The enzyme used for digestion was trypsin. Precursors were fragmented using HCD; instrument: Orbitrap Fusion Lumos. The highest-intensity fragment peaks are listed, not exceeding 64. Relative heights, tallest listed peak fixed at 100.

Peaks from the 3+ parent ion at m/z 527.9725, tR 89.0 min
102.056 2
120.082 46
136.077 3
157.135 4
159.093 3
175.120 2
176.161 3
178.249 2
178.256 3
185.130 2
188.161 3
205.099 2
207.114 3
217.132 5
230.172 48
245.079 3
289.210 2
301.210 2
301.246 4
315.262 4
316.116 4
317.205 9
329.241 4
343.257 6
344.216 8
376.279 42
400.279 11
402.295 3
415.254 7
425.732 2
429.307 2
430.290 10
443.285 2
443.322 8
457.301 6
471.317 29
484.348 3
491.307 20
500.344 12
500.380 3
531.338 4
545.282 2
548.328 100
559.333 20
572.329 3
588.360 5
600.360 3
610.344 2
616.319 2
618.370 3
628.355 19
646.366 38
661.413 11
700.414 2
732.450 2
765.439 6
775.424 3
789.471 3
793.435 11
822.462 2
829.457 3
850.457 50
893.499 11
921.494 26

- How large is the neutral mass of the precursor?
  Neutral mass = 3 × (m/z − 1.00728) = 1580.896 Da.

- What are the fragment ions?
    102.056 imm(E)
  120.082 imm(F)
  157.135 internal AI-CO
  185.130 internal AI
  205.099 internal FG
  230.172 cleaved tag
  289.210 a1
  317.205 b1
  376.279 y1
  402.295 a2
  430.290 b2
  491.307 y2
  531.338 a3
  548.328 y3
  559.333 b3
  618.370 a4
  628.355 b4-H2O
  646.366 b4
  661.413 y4
  732.450 y5
  765.439 a5
  775.424 b5-H2O
  789.471 y6
  793.435 b5
  822.462 a6
  850.457 b6
  893.499 a7
  921.494 b7

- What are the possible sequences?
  {"[TMT6plex]-SIESFGAIGDK[TMT6plex]": 0.99}

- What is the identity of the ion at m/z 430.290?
  Peak at m/z 430.290, assigned b2: the first 2 residues (SI), charge 1+.